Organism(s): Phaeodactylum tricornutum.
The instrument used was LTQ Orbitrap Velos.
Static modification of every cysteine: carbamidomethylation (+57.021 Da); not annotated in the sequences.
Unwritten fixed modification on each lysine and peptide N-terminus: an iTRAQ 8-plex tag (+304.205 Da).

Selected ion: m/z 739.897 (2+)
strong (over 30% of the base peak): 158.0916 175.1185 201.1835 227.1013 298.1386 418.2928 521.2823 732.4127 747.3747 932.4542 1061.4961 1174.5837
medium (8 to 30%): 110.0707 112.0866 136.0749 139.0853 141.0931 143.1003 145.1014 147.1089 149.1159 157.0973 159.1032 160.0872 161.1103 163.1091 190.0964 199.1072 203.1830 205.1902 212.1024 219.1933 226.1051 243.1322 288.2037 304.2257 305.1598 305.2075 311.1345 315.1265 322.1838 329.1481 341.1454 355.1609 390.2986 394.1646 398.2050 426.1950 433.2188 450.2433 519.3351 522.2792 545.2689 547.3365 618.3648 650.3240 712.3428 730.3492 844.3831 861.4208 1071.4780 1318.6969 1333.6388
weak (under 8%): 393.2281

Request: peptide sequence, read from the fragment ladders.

A precursor at m/z 739.897 with charge 2+ means a neutral mass of 1477.779 Da.

y series (read from the C-terminus; start 19.018, water plus a proton):
y1 175.1185: +156.1007 = R
y2 322.1838: +147.0653 = F
y3 393.2281: +71.0443 = A
y4 450.2433: +57.0152 = G
y5 521.2823: +71.0390 = A
y6 650.3240: +129.0417 = E
y7 747.3747: +97.0507 = P
y8 861.4208: +114.0461 = N
y9 932.4542: +71.0334 = A
y10 1061.4961: +129.0419 = E
Beyond the last y ion, up to the whole peptide (MH+): 417.29 = L/I with the terminal +304.21

For the b series, read from the N-terminus and start from a proton (1.007):
b1 418.2928: +417.2855 = L/I with the terminal +304.21
b2 547.3365: +129.0437 = E
b3 618.3648: +71.0283 = A
b4 732.4127: +114.0479 = N

The matched peptide reads IEANPEAGAFR and has a calculated mass of 1477.783 Da. The ladders do not distinguish L from I.

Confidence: 99%
Fragment ions: y_1 = 175.1185, y_2 = 322.1838, y_3 = 393.2281, y_4 = 450.2433, y_5 = 521.2823, y_6 = 650.3240, y_7 = 747.3747, y_8 = 861.4208, y_9 = 932.4542, y_10 = 1061.4961, b_1 = 418.2928, b_2 = 547.3365, b_3 = 618.3648, b_4 = 732.4127, y_1-NH3 = 158.0916, y_2-NH3 = 305.1598, y_4-NH3 = 433.2188, y_7-NH3 = 730.3492, y_8-NH3 = 844.3831, a_1 = 390.2986, a_2 = 519.3351, PE-CO internal = 199.1072, NP internal = 212.1024, PE internal = 227.1013, PEA internal = 298.1386, EAN internal = 315.1265, EAGA internal = 329.1481, NPE internal = 341.1454, PEAG internal = 355.1609, PEAGA internal = 426.1950, imm. R-NH3 = 112.0866, cleaved tag = 305.2075, y_5 M+1 = 522.2792